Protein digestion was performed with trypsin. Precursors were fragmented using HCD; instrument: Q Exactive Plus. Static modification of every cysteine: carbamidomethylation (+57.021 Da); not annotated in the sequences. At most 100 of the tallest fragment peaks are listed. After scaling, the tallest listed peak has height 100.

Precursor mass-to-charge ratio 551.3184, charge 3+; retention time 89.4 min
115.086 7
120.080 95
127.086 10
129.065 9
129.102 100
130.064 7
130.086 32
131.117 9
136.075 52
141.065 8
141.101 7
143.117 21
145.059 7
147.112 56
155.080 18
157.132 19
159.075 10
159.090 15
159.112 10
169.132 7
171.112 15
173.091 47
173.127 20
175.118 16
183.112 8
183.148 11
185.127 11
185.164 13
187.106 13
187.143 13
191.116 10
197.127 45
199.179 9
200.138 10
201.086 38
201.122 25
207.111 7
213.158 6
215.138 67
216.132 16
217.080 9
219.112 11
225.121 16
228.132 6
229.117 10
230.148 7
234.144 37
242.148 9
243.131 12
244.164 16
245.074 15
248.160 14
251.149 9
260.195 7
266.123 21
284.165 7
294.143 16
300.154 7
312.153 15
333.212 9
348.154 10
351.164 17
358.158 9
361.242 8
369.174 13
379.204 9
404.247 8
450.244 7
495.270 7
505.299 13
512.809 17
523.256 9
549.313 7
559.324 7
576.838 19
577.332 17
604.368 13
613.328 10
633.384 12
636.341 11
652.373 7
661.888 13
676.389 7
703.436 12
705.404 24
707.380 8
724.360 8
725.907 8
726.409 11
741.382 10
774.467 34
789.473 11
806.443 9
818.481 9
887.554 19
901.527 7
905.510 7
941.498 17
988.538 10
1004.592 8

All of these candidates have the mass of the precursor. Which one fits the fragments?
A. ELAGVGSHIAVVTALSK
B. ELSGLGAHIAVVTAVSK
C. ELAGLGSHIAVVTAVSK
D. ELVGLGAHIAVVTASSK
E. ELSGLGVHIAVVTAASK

Option B, ELSGLGAHIAVVTAVSK.

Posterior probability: 99%
Fragment annotation:
| m/z | ion |
|---|---|
| 129.10 | y_1-18 |
| 215.14 | a_2 |
| 147.11 | y_1 |
| 234.14 | y_2 |
| 774.47 | y_8 |
| 130.09 | y_1-17 |
| 705.40 | y_15^2 |
| 266.12 | int(GAH) |
| 576.84 | y_12^2 |
| 887.55 | y_9 |
| 512.81 | y_10^2 |
| 225.12 | b_2-18 |
| 216.13 | y_2-18 |
| 312.15 | b_3-18 |
| 661.89 | y_14^2 |
| 604.37 | y_6 |
| 369.17 | b_4-18 |
| 505.30 | y_5 |
| 243.13 | b_2 |
| 633.38 | y_13^2 |
| 703.44 | y_7 |
| 242.15 | int(LGA) |
| 333.21 | y_3 |
| 404.25 | y_4 |
| 228.13 | int(GLG) |